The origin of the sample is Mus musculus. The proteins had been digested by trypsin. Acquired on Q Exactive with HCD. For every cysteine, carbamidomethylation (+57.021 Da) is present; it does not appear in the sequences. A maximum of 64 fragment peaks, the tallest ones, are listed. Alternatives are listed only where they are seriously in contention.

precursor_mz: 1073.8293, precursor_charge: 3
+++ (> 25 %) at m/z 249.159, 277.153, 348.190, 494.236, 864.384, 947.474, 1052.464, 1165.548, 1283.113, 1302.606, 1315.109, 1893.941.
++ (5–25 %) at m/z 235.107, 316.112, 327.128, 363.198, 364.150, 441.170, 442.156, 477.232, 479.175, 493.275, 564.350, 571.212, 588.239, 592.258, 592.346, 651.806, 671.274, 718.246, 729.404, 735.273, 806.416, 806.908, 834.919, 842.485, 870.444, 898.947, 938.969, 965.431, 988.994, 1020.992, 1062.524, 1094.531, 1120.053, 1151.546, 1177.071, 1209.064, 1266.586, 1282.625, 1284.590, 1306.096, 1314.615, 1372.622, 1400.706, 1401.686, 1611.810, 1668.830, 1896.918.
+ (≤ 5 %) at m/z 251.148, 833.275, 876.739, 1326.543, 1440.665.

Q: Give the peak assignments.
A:
947.47 → y19++
249.16 → a2
1052.46 → y10
277.15 → b2
864.38 → y8
1302.61 → y12
1165.55 → y11
494.24 → y4
1315.11 → y25++ 13C
1893.94 → y19
348.19 → b3
479.18 → int(YAED)
965.43 → y9
316.11 → int(AED)
1401.69 → y13
1314.62 → y25++
1668.83 → y16
834.92 → y16++
592.26 → b5
235.11 → int(YA)
988.99 → y20-CH4SO++
1611.81 → y15
651.81 → y12++
1020.99 → y20++
364.15 → int(YAE)
898.95 → y18++
806.42 → y15++
441.17 → int(PDNN)
588.24 → int(PDNNF)
735.27 → int(PDNNFM(+15.99))
493.28 → int(PGAGPL)
1151.55 → y22++
1284.59 → y12-H2O
870.44 → y17++
1094.53 → y21++
327.13 → int(PDN)
938.97 → y19-NH3++
1062.52 → y21-CH4SO++
477.23 → b4
1306.10 → b25++
442.16 → int(DPDN)
363.20 → y3
251.15 → int(HL)

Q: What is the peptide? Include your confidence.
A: IYAEDPDNNFM(+15.99)PGAGPLVHLSTPSADMSTR
Assignment confidence: confident, 99%
Alternatives: none